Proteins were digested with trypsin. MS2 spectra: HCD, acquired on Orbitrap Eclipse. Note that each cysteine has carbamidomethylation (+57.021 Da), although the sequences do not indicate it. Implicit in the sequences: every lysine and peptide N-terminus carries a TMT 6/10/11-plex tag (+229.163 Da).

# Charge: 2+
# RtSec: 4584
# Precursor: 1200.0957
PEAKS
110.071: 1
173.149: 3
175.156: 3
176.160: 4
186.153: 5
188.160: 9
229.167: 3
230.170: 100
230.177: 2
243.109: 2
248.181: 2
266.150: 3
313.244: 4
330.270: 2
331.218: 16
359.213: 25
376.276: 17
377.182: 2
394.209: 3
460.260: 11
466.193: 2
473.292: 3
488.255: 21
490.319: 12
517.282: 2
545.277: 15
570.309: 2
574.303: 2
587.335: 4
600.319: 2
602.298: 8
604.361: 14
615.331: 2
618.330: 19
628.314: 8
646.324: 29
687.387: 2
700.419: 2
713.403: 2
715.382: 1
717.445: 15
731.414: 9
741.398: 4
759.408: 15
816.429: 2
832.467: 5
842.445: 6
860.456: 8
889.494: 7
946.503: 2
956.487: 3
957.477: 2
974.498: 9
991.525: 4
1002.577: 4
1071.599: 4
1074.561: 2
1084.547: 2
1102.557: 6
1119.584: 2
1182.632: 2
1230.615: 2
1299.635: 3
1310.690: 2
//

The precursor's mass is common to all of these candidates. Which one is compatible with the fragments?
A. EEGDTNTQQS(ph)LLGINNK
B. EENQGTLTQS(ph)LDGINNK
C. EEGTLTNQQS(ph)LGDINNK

(C)

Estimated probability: 0.99
Annotation:
m/z 230.17: intact tag
m/z 243.11: NQ internal
m/z 331.22: a1
m/z 359.21: b1
m/z 376.28: y1
m/z 460.26: a2
m/z 473.29: y2-NH3
m/z 488.26: b2
m/z 490.32: y2
m/z 517.28: a3
m/z 545.28: b3
m/z 587.34: y3-NH3
m/z 604.36: y3
m/z 618.33: a4
m/z 628.31: b4-H2O
m/z 646.32: b4
m/z 700.42: y4-NH3
m/z 717.45: y4
m/z 731.41: a5
m/z 741.40: b5-H2O
m/z 759.41: b5
m/z 832.47: y5
m/z 842.45: b6-H2O
m/z 860.46: b6
m/z 889.49: y6
m/z 946.50: a7
m/z 957.48: b7-NH3
m/z 974.50: b7
m/z 1002.58: y7
m/z 1071.60: y8-H3PO4
m/z 1074.56: a8
m/z 1084.55: b8-H2O
m/z 1102.56: b8
m/z 1230.62: b9
m/z 1299.64: b10-H3PO4